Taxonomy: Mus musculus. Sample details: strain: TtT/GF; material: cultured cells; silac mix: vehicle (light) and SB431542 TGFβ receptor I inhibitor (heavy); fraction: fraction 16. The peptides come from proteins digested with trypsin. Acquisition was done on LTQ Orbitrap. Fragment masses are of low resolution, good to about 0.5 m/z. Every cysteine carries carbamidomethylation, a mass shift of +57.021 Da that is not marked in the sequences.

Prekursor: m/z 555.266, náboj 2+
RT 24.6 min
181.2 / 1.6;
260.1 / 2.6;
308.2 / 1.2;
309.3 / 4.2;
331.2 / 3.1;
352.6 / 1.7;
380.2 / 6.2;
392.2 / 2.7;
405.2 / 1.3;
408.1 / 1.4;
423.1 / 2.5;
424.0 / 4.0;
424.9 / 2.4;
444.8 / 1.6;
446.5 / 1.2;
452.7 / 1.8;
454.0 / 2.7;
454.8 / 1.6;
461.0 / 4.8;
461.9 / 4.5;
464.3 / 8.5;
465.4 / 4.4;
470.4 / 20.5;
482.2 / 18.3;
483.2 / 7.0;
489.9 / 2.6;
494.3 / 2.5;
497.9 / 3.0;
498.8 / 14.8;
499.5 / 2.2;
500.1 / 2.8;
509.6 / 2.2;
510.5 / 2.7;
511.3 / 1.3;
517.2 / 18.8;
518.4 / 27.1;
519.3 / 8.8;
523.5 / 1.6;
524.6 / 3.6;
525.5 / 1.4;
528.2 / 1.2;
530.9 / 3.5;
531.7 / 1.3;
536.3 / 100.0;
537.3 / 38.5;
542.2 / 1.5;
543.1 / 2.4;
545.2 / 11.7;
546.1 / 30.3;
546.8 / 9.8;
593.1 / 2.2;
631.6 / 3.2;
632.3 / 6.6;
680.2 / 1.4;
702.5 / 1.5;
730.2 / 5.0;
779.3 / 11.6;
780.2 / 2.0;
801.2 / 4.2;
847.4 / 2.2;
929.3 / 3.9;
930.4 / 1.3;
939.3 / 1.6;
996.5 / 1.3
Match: LGCFDHAQR(+6.02) - very high
Modified residues: a heavy SILAC label on R9; Share of listed intensity explained: 29%; Bond coverage: 8 of 8; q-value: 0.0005; Protein's organism: Mus musculus; Neutral mass: 1108.517 Da; Residues whose order the peaks leave open: none
Annotation: 331.2 b3, 380.2 y3, 470.4 y7^2, 498.8 y8^2, 500.1 y4-NH3, 517.2 y4, 546.1 parent-H2O^2, 593.1 b5, 632.3 y5, 730.2 b6, 779.3 y6, 780.2 y6+i, 801.2 b7, 929.3 b8, 930.4 b8+i